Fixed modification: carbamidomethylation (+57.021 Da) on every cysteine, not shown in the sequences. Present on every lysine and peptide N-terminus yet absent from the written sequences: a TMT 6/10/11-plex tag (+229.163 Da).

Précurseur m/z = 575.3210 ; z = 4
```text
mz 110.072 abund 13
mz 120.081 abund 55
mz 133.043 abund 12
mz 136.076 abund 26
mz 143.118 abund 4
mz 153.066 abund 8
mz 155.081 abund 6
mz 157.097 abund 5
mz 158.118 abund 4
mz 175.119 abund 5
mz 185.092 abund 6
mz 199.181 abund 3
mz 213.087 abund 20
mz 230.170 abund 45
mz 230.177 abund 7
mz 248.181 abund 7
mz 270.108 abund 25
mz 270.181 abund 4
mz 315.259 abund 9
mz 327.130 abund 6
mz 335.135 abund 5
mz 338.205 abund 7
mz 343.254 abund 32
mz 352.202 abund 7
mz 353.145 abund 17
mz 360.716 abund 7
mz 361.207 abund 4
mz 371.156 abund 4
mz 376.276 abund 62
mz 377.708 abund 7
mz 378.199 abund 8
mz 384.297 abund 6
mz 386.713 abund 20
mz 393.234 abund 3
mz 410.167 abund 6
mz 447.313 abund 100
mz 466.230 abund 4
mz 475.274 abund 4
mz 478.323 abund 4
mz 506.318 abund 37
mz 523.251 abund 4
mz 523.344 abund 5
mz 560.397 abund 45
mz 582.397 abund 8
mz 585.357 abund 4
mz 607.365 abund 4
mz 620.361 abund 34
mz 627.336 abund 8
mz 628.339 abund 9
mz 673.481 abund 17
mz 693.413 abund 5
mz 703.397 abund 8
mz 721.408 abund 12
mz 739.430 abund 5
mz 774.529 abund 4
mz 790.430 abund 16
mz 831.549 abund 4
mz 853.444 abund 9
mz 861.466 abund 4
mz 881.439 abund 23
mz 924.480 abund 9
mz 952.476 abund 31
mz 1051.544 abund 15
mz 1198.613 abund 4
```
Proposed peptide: LYNTCAVFGPDGTLLAK
ID confidence: almost certain, 99%
Not ruled out: none
Modified residues: only the fixed ones; Formula: C99[13C]8H170N22[15N]2O29S; Calculated mass: 2297.2495 Da; Precursor mass error: +2.3 ppm; Protein: Omega-amidase NIT2 (NIT2, Q9NQR4); Protein positions: 93-109; Organism: Homo sapiens; Measured neutral mass: 2297.255 Da
Peaks accounted for: 376.276 y1+ +K | 447.313 y2+ +A | 560.397 y3+ +L | 673.481 y4+ +L | 774.529 y5+ +T | 831.549 y6+ +G | 343.254 b1+ +L | 506.318 b2+ +Y | 620.361 b3+ +N | 721.408 b4+ +T | 881.439 b5+ +C | 952.476 b6+ +A | 1051.544 b7+ +V | 1198.613 b8+ +F | 703.397 b4-H2O+ | 315.259 a1+ | 478.323 a2+ | 693.413 a4+ | 853.444 a5+ | 924.480 a6+ | 155.081 internal-GP | 185.092 internal-PD-CO | 213.087 internal-PD | 270.108 internal-GPD | 327.130 internal-GPDG | 371.156 internal-PDGT | 120.081 immonium F | 133.043 immonium C(cam) | 136.076 immonium Y | 230.170 whole tag

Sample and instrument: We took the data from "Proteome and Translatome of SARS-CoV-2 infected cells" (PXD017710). Derived from Homo sapiens. Recorded for this sample: run type: fraction series; material: cells; fraction: 6. Protease used: trypsin. Peptides were fragmented with HCD and the spectra were recorded on Q Exactive HF.